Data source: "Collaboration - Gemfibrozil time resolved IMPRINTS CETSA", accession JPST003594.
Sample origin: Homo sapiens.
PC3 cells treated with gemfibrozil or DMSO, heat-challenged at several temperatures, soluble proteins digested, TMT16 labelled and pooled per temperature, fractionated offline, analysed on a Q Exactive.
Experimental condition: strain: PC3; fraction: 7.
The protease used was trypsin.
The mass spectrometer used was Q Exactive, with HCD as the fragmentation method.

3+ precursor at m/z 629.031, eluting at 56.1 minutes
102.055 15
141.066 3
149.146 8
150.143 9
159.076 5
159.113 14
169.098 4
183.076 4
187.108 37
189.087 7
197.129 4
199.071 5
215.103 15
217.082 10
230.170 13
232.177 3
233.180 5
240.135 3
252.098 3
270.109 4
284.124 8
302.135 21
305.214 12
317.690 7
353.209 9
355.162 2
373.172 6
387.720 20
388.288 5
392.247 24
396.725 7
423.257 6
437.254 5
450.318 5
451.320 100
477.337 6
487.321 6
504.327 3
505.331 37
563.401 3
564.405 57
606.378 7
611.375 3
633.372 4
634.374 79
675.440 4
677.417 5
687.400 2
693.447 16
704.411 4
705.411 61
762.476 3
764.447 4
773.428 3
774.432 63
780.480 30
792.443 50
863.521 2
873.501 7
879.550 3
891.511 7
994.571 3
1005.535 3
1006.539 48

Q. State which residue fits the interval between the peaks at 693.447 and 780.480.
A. Taking the difference yields 87.033, in agreement with serine (S), residue mass 87.032.

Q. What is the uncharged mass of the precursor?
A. Evaluating 3 × (m/z − 1.00728) gives 1884.071 Da.

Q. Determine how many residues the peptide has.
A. 12 residues in total.

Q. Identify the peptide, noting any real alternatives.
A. [+304.2071]-SIEASVDVSELK[+304.2071]
Assignment confidence: 99%

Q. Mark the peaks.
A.
* 451.320 = y1
* 634.374 = b3
* 774.432 = b5-H2O
* 705.411 = b4
* 564.405 = y2
* 792.443 = b5
* 1006.539 = b7
* 187.108 = int(SV)
* 505.331 = b2
* 780.480 = y4
* 392.247 = b1
* 302.135 = int(SVD)
* 693.447 = y3
* 215.103 = int(VD)
* 102.055 = immonium E
* 159.113 = int(SV-CO)
* 305.214 = intact tag
* 217.082 = int(SE)
* 284.124 = int(SVD-H2O)
* 189.087 = int(SE-CO)
* 891.511 = b6
* 873.501 = b6-H2O
* 606.378 = a3
* 373.172 = int(ASVD)
* 487.321 = b2-H2O
* 477.337 = a2
* 677.417 = a4
* 159.076 = int(AS)
* 199.071 = int(SE-H2O)
* 169.098 = int(SV-H2O)
* 764.447 = a5
* 675.440 = y3-H2O
* 994.571 = y6
* 141.066 = int(AS-H2O)
* 879.550 = y5
* 762.476 = y4-H2O
* 687.400 = b4-H2O
* 863.521 = a6

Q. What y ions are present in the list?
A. y1, y2, y3, y4, y5 and y6.